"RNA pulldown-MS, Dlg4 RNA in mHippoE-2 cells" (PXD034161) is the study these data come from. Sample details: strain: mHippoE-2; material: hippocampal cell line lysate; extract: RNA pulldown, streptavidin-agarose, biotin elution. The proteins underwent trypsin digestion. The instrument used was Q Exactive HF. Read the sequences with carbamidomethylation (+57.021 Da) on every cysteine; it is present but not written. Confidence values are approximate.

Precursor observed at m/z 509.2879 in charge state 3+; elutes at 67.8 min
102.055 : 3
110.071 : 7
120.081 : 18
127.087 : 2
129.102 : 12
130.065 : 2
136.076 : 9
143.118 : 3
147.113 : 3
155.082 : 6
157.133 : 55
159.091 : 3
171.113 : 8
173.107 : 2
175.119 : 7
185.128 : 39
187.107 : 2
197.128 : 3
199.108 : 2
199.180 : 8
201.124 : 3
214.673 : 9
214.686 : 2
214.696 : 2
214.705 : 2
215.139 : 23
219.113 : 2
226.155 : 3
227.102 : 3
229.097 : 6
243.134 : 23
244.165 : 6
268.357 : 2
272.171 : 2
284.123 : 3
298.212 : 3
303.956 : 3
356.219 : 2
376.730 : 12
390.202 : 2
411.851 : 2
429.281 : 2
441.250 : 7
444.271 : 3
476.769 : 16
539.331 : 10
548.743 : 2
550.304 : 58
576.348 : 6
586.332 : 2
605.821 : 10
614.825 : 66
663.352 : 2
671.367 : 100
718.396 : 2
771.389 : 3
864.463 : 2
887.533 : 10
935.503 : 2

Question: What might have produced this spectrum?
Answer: ALLEFAEGRPLGPR, probability 99%

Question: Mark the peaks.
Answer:
* 102.055 = immonium E
* 120.081 = immonium F
* 127.087 = int GP-CO
* 143.118 = int LG-CO
* 155.082 = int GP
* 157.133 = a2
* 171.113 = int LG
* 175.119 = y1
* 185.128 = b2
* 215.139 = int LE-CO
* 219.113 = int FA
* 243.134 = int LE
* 272.171 = y2
* 298.212 = b3
* 356.219 = int LLE
* 376.730 = y7++
* 390.202 = int LEF
* 441.250 = y8++
* 476.769 = y9++
* 539.331 = y5
* 550.304 = y10++
* 605.821 = y11-H2O++
* 614.825 = y11++
* 671.367 = y12++
* 864.463 = y8-NH3
* 935.503 = y9-NH3

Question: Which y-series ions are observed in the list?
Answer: y1, y2, y5, y7, y8, y9, y10, y11 and y12.